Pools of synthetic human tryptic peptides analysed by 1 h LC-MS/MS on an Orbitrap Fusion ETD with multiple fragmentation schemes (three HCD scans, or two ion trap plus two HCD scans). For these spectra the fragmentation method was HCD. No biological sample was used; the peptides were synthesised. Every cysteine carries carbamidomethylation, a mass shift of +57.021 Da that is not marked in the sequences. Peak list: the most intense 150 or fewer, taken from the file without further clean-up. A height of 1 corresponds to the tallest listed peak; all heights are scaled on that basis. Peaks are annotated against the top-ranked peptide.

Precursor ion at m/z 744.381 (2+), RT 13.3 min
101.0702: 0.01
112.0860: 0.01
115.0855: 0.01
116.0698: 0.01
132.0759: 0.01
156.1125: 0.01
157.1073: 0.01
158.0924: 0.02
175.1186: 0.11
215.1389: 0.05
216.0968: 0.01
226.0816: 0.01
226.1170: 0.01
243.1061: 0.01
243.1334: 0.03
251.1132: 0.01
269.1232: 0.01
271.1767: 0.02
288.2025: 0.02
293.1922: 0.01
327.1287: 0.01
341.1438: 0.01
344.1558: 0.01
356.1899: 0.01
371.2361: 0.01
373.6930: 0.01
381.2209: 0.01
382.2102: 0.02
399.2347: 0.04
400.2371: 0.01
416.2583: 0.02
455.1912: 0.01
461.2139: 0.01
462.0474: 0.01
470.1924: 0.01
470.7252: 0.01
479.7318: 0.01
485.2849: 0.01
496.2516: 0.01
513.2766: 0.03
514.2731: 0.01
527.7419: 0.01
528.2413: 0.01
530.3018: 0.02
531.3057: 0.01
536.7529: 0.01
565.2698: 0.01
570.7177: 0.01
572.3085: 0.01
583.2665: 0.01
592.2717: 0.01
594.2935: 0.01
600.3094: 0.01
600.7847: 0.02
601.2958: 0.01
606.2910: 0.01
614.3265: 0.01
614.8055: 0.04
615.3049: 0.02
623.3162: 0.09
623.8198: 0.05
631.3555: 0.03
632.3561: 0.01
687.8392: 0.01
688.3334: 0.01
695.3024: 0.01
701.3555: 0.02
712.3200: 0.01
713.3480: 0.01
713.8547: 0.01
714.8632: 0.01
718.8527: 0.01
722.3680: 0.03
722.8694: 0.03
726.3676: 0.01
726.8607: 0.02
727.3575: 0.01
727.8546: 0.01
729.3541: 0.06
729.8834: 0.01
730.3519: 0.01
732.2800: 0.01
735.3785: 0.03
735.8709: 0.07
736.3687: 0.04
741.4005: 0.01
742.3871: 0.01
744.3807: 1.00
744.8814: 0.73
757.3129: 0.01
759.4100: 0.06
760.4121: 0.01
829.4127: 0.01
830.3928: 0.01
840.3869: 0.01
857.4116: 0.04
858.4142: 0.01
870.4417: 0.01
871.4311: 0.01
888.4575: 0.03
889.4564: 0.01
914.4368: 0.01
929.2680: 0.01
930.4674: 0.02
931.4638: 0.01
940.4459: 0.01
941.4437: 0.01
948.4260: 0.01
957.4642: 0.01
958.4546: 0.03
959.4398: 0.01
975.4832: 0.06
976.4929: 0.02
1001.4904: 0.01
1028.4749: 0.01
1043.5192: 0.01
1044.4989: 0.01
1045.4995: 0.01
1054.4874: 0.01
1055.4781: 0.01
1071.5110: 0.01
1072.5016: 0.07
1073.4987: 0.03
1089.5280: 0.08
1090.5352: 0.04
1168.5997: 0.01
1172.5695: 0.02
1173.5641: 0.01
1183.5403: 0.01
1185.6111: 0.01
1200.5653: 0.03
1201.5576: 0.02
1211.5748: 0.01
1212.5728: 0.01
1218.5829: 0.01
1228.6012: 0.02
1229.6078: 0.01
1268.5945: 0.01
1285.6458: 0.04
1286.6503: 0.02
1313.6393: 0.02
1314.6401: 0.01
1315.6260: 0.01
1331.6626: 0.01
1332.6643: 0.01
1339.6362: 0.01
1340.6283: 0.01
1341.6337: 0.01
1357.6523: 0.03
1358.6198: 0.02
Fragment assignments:
y(1) +R: 175.12
y(2) +L: 288.20
y(3) +Q: 416.26
y(4) +N: 530.30
y(5) +T: 631.36
y(6) +Q: 759.41
y(7) +E: 888.46
y(8) +S: 975.48
y(9) +N: 1089.53
y(10)^2+ +R: 623.32
y(11)^2+ +E: 687.84
b(2) +IE: 243.13
b(3) +R: 399.23
b(4) +N: 513.28
b(5) +S: 600.31
b(6) +E: 729.35
b(7) +Q: 857.41
b(8) +T: 958.45
b(8)^2+: 479.73
b(9) +N: 1072.50
b(9)^2+: 536.75
b(10) +Q: 1200.57
b(10)^2+: 600.78
b(11) +L: 1313.64
y(1)-H2O: 157.11
y(1)-NH3: 158.09
y(2)-NH3: 271.18
y(5)-NH3: 614.33
y(6)-H2O: 741.40
y(6)-NH3: 742.39
y(7)-H2O: 870.44
y(7)-NH3: 871.43
y(8)-H2O: 957.46
y(9)-H2O: 1071.51
y(10)-NH3: 1228.60
y(10)-NH3^2+: 614.81
y(11)-NH3: 1357.65
b(3)-H2O: 381.22
b(3)-NH3: 382.21
b(4)-NH3: 496.25
b(6)-NH3: 712.32
b(7)-NH3: 840.39
b(8)-H2O: 940.45
b(8)-H2O^2+: 470.73
b(9)-H2O: 1054.49
b(9)-NH3: 1055.48
b(9)-NH3^2+: 528.24
b(10)-NH3: 1183.54
b(10)-NH3^2+: 592.27
a(2): 215.14
a(3): 371.24
a(4): 485.28
a(6): 701.36
a(7): 829.41
a(8): 930.47
a(9): 1044.50
a(10): 1172.57
a(11): 1285.65
precursor-H2O^2+: 735.38
precursor-NH3^2+: 735.87
precursor^2+: 744.38
internal-TN: 216.10
internal-NQ: 243.11
internal-QTN: 344.16
internal-NQL: 356.19
immonium Q: 101.07
immonium R-NH3: 112.09
b(3) iso1: 400.24
y(4) iso1: 531.31
y(10)-NH3^2+ iso1: 615.30
y(10)^2+ iso1: 623.82
y(5) iso1: 632.36
b(6) iso1: 730.35
precursor-NH3^2+ iso1: 736.37
precursor^2+ iso1: 744.88
y(6) iso1: 760.41
b(7) iso1: 858.41
y(7) iso1: 889.46
a(8) iso1: 931.46
b(8)-H2O iso1: 941.44
y(8) iso1: 976.49
a(9) iso1: 1045.50
b(9) iso1: 1073.50
y(9) iso1: 1090.54
a(10) iso1: 1173.56
y(10)-NH3 iso1: 1229.61
a(11) iso1: 1286.65
b(11) iso1: 1314.64
Match: IERNSEQTNQLR
Confidence: 99%
Other contenders: none close
Modifications: none | Matched intensity: 88% | Backbone bonds with an ion: 11 of 11 | Precursor neutral mass: 1486.747 Da